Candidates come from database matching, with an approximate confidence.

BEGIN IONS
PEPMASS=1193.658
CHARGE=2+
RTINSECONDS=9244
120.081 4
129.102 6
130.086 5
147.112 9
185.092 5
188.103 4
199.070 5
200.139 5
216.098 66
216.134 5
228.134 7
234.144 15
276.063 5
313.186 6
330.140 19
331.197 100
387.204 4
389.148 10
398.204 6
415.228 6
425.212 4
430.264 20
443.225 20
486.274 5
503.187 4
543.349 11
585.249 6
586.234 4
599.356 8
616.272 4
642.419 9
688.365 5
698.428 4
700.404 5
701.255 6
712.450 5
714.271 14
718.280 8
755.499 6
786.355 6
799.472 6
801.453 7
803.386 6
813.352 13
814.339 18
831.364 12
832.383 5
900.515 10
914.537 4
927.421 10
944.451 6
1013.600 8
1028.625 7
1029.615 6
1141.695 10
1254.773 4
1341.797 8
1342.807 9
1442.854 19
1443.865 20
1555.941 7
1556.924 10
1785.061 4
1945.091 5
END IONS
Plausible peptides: {"NTNIC(+57.02)DLITSLLC(+57.02)LLVLVPSK": "99%"}
Modifications: carbamidomethylation on C5 and carbamidomethylation on C13 | Theoretical neutral mass: 2385.3011 Da | Matched intensity: 80% | Cleavages seen: 17 of 20 | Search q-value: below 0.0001 | Protein match: Sulfate transporter (Slc26a2, Q62273) | Location: 299-319 | Organism: Mus musculus | Observed mass: 2385.301 Da | Order not fixed by the main ion series: N1-T2, C5-D6, C13-L14
Fragment matches: 147.112 y1; 234.144 y2; 331.197 y3; 430.264 y4; 543.349 y5; 642.419 y6; 755.499 y7; 1028.625 y9; 1141.695 y10; 1254.773 y11; 1341.797 y12; 1442.854 y13; 1555.941 y14; 216.098 b2; 330.140 b3; 443.225 b4; 718.280 b6; 831.364 b7; 944.451 b8; 129.102 y1-H2O; 130.086 y1-NH3; 216.134 y2-H2O; 313.186 y3-H2O; 199.070 b2-NH3; 425.212 b4-H2O; 585.249 b5-H2O; 586.234 b5-NH3; 701.255 b6-NH3; 813.352 b7-H2O; 814.339 b7-NH3; 927.421 b8-NH3; 188.103 a2; 415.228 a4; 185.092 int(PS); 200.139 int(NI-CO); 228.134 int(NI); 276.063 int(C(+57.02)D); 387.204 int(LLC(+57.02)); 389.148 int(IC(+57.02)D); 486.274 int(C(+57.02)LLV); 503.187 int(NIC(+57.02)D); 1342.807 y12 isotope; 1443.865 y13 isotope

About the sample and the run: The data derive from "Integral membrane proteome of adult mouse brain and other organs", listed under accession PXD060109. Organism: Mus musculus. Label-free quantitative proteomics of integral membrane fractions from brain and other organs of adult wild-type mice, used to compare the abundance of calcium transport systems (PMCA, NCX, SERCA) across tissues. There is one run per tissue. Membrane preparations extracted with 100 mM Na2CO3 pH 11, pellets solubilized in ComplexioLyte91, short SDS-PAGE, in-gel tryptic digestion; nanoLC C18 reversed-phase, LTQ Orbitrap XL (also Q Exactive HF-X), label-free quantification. Experimental condition: genotype: wild type; material: intestine; extract: integral membrane fraction (carbonate-extracted); time: adult. Protein digestion was performed with trypsin.